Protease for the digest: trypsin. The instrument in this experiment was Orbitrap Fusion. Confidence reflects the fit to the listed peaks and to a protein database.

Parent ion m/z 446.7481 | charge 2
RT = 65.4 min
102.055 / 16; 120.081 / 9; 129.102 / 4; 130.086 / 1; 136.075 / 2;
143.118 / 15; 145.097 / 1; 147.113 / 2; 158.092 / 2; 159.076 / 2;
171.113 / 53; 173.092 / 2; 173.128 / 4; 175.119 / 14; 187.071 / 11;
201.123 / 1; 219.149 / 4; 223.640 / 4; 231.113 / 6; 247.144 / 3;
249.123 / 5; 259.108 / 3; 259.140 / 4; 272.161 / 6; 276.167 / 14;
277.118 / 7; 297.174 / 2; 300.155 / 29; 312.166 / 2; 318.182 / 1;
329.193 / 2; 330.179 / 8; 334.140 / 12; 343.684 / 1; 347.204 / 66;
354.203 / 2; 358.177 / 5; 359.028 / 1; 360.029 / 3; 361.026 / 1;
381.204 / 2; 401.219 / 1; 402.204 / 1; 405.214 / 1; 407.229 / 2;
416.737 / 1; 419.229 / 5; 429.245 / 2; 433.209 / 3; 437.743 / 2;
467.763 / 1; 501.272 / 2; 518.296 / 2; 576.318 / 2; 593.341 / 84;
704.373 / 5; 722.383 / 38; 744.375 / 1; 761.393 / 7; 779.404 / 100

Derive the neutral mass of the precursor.
891.482 Da, where the mass equals 2 times (m/z − 1.00728).

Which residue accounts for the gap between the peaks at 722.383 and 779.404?
The gap is 57.021, which matches glycine (G), residue mass 57.021.

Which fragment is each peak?
ion	m/z
immonium E	102.055
immonium F	120.081
a2	143.118
int(AT-CO)	145.097
y1-NH3	158.092
int(GE-CO)	159.076
b2	171.113
int(AT)	173.092
y1	175.119
int(GE)	187.071
int(FV-CO)	219.149
y4²⁺	223.640
int(FV)	247.144
int(EF-CO)	249.123
int(EF-H2O)	259.108
y2-NH3	259.140
a3	272.161
y2	276.167
int(EF)	277.118
y5²⁺	297.174
b3	300.155
int(FVA)	318.182
y3-H2O	329.193
y3-NH3	330.179
int(GEF)	334.140
y3	347.204
y7-H2O²⁺	381.204
int(FVAT)	419.229
y4-NH3	429.245
int(GEFV)	433.209
parent-H2O²⁺	437.743
y5-NH3	576.318
y5	593.341
y6-H2O	704.373
y6	722.383
y7-H2O	761.393
y7	779.404

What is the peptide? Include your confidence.
1. LGEFVATR | almost certain

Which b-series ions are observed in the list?
b2 and b3.

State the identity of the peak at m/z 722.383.
For m/z 722.383, the assignment is y6: the last 6 residues (EFVATR), charge 1+.